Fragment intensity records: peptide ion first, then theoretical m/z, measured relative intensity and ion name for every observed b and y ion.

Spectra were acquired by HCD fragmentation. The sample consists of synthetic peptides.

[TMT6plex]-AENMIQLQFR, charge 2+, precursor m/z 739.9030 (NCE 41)
175.119|460 [y1] 301.207|240 [b1] 322.187|110 [y2] 430.250|240 [b2] 450.246|80 [y3]
544.293|769 [b3] 563.330|100 [y4] 675.333|999 [b4] 691.389|90 [y5] 788.417|440 [b5]
804.473|90 [y6] 916.476|360 [b6] 935.513|90 [y7] 1029.560|60 [b7] 1049.556|140 [y8]
1157.619|20 [b8] 1178.599|80 [y9]

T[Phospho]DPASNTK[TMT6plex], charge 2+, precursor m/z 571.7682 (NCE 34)
376.276|230 [y1] 423.748|999 [y6++] 477.323|290 [y2] 481.261|50 [y7++] 591.366|350 [y3]
678.398|649 [y4] 749.435|669 [y5] 846.488|160 [y6]

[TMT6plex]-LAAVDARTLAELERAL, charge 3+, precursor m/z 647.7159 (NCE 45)
132.102|150 [y1] 203.139|110 [y2] 343.254|679 [b1] 359.240|280 [y3] 414.291|669 [b2]
485.328|999 [b3] 488.283|150 [y4] 584.397|350 [b4] 601.367|300 [y5] 606.369|70 [b10++]
621.862|639 [y11++] 670.890|390 [b11++] 699.424|999 [b5] 727.432|90 [b12++] 730.409|190 [y6]
770.461|140 [b6] 791.954|70 [b13++] 799.947|80 [y15++] 801.446|569 [y7] 914.531|190 [y8]
1015.578|340 [y9]

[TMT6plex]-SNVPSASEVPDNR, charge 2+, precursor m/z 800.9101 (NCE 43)
175.119|190 [y1] 289.162|999 [y2] 317.202|200 [b1] 404.189|20 [y3] 431.245|659 [b2]
444.215|30 [y8++] 501.242|150 [y4] 530.314|330 [b3] 600.310|120 [y5] 714.398|50 [b5]
729.353|10 [y6] 785.435|40 [b6] 816.385|20 [y7] 872.468|40 [b7] 887.422|20 [y8]
974.454|30 [y9] 1001.510|90 [b8] 1071.506|160 [y10] 1100.578|20 [b9] 1170.575|20 [y11]
1284.618|20 [y12] 1426.701|20 [b12]

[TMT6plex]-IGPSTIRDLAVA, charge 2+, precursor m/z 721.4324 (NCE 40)
189.123|190 [y2] 343.254|969 [b1] 400.276|460 [b2] 477.800|230 [b7++] 497.328|20 [b3]
535.314|999 [b8++] 584.361|230 [b4] 591.856|290 [b9++] 627.374|539 [b10++] 644.373|90 [y6]
676.909|220 [b11++] 685.408|669 [b5] 757.457|110 [y7] 798.492|250 [b6] 858.504|70 [y8]
945.536|50 [y9] 1042.589|250 [y10] 1069.620|40 [b8] 1099.611|949 [y11] 1182.704|20 [b9]
1253.741|50 [b10]

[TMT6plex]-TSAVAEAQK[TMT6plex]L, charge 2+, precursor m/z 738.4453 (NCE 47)
132.102|70 [y1] 331.218|410 [b1] 418.250|799 [b2] 489.287|999 [b3] 489.360|170 [y2]
588.355|619 [b4] 617.418|90 [y3] 659.393|420 [b5] 688.456|140 [y4] 788.435|370 [b6]
859.472|120 [b7] 888.535|50 [y6] 987.531|70 [b8]

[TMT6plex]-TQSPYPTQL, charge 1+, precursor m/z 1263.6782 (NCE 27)
331.218|50 [b1] 458.261|250 [y4] 459.276|170 [b2] 546.308|519 [b3] 621.324|20 [y5]
643.361|30 [b4] 718.377|280 [y6] 805.409|120 [y7] 806.425|999 [b5] 903.477|30 [b6]
933.468|50 [y8] 1004.525|180 [b7] 1132.584|310 [b8]

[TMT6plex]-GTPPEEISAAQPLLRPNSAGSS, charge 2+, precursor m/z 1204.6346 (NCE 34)
287.192|180 [b1] 388.239|999 [b2] 485.292|20 [b3] 619.268|120 [y7] 711.387|140 [b5]
775.369|80 [y8] 840.430|220 [b6] 888.453|40 [y9] 895.504|150 [b15++] 953.514|130 [b7]
962.492|20 [y19++] 1001.052|40 [b17++] 1001.537|40 [y10] 1011.019|719 [y20++] 1040.546|60 [b8]
1044.568|20 [b18++] 1061.542|10 [y21++] 1080.087|40 [b19++] 1098.590|340 [y11] 1108.597|20 [b20++]
1111.583|70 [b9] 1152.113|60 [b21++] 1182.620|320 [b10] 1226.649|80 [y12] 1297.686|110 [y13]
1310.679|160 [b11] 1368.723|80 [y14] 1455.755|180 [y15] 1520.816|20 [b13] 1568.839|70 [y16]
1633.900|10 [b14] 1826.924|10 [y18] 1923.977|30 [y19]

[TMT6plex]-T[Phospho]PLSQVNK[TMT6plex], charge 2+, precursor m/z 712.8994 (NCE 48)
376.276|869 [y1] 411.184|310 [b1] 490.319|999 [y2] 589.387|519 [y3] 717.446|140 [y4]
804.478|330 [y5] 917.562|100 [y6] 1014.615|170 [y7]